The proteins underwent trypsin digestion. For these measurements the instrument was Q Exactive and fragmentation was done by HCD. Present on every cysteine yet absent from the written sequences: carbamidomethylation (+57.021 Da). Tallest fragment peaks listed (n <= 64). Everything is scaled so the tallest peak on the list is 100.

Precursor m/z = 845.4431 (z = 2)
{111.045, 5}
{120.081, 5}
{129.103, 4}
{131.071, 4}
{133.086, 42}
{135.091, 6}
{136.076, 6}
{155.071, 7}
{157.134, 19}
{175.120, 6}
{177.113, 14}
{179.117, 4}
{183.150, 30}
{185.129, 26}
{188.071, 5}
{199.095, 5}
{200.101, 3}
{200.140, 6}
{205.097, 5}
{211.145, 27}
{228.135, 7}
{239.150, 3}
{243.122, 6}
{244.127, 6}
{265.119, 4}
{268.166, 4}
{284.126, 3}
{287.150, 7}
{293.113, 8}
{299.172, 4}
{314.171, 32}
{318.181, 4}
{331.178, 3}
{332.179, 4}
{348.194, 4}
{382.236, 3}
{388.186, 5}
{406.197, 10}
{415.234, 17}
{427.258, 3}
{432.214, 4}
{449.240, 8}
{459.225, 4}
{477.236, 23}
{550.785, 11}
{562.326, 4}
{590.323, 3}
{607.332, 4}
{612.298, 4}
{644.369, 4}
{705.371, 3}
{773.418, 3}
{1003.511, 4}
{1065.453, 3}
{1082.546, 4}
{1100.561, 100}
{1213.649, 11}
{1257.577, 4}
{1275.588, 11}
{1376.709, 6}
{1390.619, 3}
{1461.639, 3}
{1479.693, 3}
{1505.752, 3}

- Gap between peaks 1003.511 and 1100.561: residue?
  Observed difference: 97.050. Matching residue: proline (P). Residue mass: 97.053.

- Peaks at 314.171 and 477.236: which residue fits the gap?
  Difference 163.065, in line with tyrosine (Y) (residue mass 163.063).

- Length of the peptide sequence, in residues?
  14 residues.

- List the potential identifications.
  AIEYLPTEEQLVER (prob. 0.99)

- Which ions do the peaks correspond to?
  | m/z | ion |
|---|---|
| 175.120 | y1 |
| 644.369 | y5 |
| 773.418 | y6 |
| 1003.511 | y8 |
| 1100.561 | y9 |
| 550.785 | y9++ |
| 1213.649 | y10 |
| 607.332 | y10++ |
| 1376.709 | y11 |
| 1505.752 | y12 |
| 185.129 | b2 |
| 314.171 | b3 |
| 477.236 | b4 |
| 590.323 | b5 |
| 1082.546 | y9-H2O |
| 459.225 | b4-H2O |
| 157.134 | a2 |
| 449.240 | a4 |
| 562.326 | a5 |
| 183.150 | int(LP-CO) |
| 211.145 | int(LP) |
| 265.119 | int(EY-CO) |
| 293.113 | int(EY) |
| 388.186 | int(IEY-H2O) |
| 406.197 | int(IEY) |
| 136.076 | imm. Y |

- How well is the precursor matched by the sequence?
  From the calculated m/z, 845.4383, an error of +5.6 ppm follows.

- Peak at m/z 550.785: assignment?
  The ion at m/z 550.785 is y9++, corresponding to the last 9 residues (PTEEQLVER), charge 2+.